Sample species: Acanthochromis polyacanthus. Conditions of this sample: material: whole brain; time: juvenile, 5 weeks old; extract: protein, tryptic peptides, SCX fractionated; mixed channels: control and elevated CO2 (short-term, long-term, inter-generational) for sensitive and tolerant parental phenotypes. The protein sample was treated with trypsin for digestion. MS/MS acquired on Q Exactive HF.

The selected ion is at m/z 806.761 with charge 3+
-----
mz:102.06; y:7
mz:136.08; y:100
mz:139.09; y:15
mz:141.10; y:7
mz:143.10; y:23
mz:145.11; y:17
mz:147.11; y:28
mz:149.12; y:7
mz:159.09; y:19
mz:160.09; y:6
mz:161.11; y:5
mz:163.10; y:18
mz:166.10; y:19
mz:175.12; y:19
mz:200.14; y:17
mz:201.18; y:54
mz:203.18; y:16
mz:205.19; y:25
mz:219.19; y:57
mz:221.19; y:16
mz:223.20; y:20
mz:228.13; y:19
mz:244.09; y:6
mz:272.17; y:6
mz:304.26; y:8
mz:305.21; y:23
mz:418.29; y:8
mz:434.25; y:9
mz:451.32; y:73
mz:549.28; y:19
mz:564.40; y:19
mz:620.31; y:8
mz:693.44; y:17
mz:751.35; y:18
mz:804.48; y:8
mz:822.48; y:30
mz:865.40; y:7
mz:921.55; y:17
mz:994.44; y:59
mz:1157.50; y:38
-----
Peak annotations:
451.32 → y1
564.40 → y2
693.44 → y3
822.48 → y4
921.55 → y5
434.25 → b1
549.28 → b2
620.31 → b3
751.35 → b4
865.40 → b5
994.44 → b6
1157.50 → b7
804.48 → y4-H2O
200.14 → int IN-CO
228.13 → int IN
244.09 → int NE
102.06 → immonium E
136.08 → immonium Y
305.21 → whole tag
Best hit: (itraq8)-EDAMNEYINLVEELK(itraq8)
How sure: secure
Close rivals: n/a
Mods: an iTRAQ 8-plex tag on the N-terminus and an iTRAQ 8-plex tag on K15
Formula: C92[13C]14H172N24[15N]2O35S
Calculated mass: 2417.2610 Da
Explained intensity: 55%
Cleavages seen: 12 of 14
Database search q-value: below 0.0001
Residues the ladder does not order: I8-L10